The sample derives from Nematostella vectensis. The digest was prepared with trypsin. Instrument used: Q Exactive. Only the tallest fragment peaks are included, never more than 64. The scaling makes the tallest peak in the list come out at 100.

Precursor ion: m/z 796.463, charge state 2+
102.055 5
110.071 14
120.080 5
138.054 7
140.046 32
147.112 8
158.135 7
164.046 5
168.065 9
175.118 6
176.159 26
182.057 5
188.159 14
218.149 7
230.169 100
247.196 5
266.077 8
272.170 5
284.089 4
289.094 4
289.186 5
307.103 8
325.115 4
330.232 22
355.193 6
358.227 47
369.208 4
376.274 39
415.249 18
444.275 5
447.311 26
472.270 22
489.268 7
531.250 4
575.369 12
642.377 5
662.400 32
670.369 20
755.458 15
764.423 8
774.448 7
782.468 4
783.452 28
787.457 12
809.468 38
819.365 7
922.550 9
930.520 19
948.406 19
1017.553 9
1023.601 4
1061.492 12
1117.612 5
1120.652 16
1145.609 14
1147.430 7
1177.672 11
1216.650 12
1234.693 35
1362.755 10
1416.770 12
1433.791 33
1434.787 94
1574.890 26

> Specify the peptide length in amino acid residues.
A total of 11 residues.

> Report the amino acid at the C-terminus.
K = lysine.

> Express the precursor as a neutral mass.
1590.911 Da = 2 × (m/z − 1.00728).

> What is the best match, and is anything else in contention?
[+229.1629]-QGGPTIFSQAK[+229.1629]
Chance of being right: 0.99

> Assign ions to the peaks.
{"376.27": "y1", "447.31": "y2", "575.37": "y3", "662.40": "y4", "809.47": "y5", "922.55": "y6", "1023.60": "y7", "1120.65": "y8", "1177.67": "y9", "1234.69": "y10", "358.23": "b1", "415.25": "b2", "472.27": "b3", "670.37": "b5", "783.45": "b6", "930.52": "b7", "1017.55": "b8", "1145.61": "b9", "1216.65": "b10", "330.23": "a1", "444.28": "a3", "642.38": "a5", "755.46": "a6", "1117.61": "a9", "787.46": "prec-H2O^2", "120.08": "imm F", "230.17": "whole tag"}

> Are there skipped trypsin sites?
Missed sites: 0.

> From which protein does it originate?
CobW/HypB/UreG nucleotide-binding domain-containing protein (NEMVEDRAFT_v1g110033, A7S9M1), residues 203 to 213.

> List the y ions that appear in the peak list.
y1, y2, y3, y4, y5, y6, y7, y8, y9 and y10.